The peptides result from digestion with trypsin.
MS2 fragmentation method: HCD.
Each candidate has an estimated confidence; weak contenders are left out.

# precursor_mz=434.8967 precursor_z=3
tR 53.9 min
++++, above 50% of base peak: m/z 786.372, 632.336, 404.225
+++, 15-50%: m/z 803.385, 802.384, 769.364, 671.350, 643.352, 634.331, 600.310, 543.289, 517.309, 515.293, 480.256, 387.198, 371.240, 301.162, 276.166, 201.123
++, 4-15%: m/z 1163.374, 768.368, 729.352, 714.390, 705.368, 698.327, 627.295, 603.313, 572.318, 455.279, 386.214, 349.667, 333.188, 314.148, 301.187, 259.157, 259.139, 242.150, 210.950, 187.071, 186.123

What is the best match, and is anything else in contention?
- GSRLEGADIQTR - very high, 99%

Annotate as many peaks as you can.
187.07 internal EG; 242.15 internal IQ; 259.14 y2-17; 259.16 y4^2; 276.17 y2; 301.16 b3; 386.21 y3-18; 387.20 y3-17; 404.23 y3; 515.29 a5; 517.31 y4; 543.29 b5; 572.32 a6; 600.31 b6; 632.34 y5; 643.35 a7; 671.35 b7; 768.37 b8-18; 786.37 b8

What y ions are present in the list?
y2, y3, y4 and y5.

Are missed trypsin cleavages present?
Yes, 1; the enzyme did not cut after R3.